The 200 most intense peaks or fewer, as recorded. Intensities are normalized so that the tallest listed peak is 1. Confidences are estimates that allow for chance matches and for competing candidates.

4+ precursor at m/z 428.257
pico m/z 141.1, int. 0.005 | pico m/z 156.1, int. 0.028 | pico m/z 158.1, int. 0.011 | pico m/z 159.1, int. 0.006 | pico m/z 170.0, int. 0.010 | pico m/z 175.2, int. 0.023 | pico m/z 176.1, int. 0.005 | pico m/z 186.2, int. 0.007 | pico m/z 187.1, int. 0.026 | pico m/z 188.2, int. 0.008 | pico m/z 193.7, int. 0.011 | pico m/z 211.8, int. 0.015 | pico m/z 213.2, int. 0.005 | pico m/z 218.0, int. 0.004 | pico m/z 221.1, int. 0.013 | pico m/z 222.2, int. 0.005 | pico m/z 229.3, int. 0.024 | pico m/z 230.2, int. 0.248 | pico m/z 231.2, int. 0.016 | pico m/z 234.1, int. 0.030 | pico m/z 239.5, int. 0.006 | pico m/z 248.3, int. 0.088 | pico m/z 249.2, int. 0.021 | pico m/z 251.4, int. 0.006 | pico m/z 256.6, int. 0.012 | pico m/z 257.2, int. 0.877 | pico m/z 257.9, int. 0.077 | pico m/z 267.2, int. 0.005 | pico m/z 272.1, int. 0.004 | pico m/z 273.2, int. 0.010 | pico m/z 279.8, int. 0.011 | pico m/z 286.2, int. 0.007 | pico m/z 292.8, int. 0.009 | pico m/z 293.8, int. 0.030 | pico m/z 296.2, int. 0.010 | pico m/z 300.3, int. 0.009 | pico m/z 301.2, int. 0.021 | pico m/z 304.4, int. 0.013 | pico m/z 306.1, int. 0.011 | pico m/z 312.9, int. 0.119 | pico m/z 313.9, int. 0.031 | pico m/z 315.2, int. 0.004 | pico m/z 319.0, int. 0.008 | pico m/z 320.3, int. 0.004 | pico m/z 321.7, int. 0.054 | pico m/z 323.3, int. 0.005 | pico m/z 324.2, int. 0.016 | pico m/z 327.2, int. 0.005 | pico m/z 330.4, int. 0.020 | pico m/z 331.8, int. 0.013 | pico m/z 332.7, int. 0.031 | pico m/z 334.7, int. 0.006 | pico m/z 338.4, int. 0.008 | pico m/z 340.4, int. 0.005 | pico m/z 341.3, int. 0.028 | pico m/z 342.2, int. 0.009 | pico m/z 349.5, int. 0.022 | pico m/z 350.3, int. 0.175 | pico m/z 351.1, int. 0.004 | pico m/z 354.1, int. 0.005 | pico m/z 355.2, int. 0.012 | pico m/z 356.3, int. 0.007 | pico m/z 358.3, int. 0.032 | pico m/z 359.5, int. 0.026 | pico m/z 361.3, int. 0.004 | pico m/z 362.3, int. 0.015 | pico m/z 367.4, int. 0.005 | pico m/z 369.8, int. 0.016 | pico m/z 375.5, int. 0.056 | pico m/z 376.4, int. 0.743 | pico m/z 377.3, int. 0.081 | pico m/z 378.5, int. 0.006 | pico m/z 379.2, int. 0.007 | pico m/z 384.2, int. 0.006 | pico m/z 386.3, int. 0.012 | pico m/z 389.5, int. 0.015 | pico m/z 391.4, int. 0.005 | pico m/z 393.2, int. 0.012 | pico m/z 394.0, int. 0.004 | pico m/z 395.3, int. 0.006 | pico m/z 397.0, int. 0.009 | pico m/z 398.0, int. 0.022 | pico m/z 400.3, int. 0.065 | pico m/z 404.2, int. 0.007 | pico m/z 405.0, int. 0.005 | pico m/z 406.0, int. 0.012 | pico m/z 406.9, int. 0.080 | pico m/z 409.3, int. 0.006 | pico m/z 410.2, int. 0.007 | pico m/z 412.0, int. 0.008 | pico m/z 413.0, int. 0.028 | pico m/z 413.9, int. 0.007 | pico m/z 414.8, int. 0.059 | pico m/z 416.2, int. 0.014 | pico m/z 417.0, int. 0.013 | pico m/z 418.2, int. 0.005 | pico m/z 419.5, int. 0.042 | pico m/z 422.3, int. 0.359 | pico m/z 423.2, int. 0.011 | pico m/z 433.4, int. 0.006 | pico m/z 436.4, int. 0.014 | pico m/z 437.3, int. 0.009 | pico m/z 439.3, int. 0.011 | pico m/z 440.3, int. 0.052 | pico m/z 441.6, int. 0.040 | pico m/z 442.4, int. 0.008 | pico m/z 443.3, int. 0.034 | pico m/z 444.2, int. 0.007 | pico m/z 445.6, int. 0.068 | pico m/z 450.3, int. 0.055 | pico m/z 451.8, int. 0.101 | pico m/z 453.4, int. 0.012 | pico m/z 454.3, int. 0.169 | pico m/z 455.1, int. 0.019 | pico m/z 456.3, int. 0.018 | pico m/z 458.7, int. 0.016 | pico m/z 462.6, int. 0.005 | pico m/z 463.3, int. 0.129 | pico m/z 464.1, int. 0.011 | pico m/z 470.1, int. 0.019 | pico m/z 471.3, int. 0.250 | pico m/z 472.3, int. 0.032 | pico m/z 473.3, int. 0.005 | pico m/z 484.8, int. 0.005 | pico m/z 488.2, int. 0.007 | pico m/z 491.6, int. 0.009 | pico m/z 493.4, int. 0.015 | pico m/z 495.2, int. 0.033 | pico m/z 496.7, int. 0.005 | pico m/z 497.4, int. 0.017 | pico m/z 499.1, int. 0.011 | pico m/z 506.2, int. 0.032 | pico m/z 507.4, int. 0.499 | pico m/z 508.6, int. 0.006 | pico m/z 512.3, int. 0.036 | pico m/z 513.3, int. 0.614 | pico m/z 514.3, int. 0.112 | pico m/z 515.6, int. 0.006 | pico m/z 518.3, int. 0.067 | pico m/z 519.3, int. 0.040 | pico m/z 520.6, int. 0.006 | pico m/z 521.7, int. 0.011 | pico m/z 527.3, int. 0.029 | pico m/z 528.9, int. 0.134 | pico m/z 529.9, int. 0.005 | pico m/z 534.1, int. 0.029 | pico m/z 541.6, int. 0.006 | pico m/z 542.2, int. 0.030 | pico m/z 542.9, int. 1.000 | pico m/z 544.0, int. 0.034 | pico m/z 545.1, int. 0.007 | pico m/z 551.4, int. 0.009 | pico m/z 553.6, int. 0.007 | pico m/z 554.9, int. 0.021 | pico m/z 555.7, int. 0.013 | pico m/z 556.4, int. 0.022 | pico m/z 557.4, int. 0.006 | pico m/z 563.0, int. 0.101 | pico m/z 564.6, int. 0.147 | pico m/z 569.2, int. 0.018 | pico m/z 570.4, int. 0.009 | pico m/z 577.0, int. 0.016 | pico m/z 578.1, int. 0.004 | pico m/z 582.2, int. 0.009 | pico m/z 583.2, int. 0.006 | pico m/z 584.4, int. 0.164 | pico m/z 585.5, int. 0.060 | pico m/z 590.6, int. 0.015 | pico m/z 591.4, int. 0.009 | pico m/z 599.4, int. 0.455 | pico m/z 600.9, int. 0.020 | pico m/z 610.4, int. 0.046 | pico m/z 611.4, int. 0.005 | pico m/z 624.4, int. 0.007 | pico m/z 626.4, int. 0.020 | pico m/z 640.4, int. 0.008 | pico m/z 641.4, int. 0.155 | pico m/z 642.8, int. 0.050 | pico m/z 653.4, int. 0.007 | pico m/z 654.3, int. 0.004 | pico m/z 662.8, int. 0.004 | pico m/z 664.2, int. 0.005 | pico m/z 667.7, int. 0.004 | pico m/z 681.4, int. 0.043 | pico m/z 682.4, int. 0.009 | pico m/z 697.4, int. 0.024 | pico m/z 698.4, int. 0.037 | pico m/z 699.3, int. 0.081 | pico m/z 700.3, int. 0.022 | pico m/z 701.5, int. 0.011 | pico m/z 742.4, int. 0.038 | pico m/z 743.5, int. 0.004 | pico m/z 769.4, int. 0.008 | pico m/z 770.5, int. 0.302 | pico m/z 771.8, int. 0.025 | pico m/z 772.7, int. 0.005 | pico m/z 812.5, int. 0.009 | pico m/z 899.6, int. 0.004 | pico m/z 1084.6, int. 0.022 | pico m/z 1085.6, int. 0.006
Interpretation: [+229.1629]-RAELEANALHK[+229.1629] 99%
Mods: a TMT 6/10/11-plex tag on the N-terminus and a TMT 6/10/11-plex tag on K11; Formula: C69[13C]8H130N20[15N]2O21; Calculated monoisotopic mass: 1708.9990 Da; Share of listed intensity explained: 50%; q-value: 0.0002; Taxon: Paratrimastix pyriformis; Neutral mass: 1708.999 Da
Fragment matches: {"376.4": "y1 +K[+229.1629]", "513.3": "y2 +H", "257.2": "y2++", "626.4": "y3 +L", "697.4": "y4 +A", "506.2": "y7++ +EAN", "563.0": "y8++ +L", "699.3": "b4", "350.3": "b4++", "414.8": "b5++ +E", "450.3": "b6++ +A", "507.4": "b7++ +N", "1084.6": "b8 +A", "542.9": "b8++", "599.4": "b9++ +L", "681.4": "b4-H2O", "377.3": "y1 M+1", "514.3": "y2 M+1", "682.4": "b4-H2O M+1", "700.3": "b4 M+1", "1085.6": "b8 M+1"}

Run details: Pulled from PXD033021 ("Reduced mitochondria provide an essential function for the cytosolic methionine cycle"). The sample was obtained from Paratrimastix pyriformis. The sample: material: cells; tmt channels: differential centrifugation subcellular fractions (LOPIT). Proteolytic enzyme: trypsin. Instrument and fragmentation method: Orbitrap Fusion, CID. Expect fragment mass errors of up to 0.5 m/z.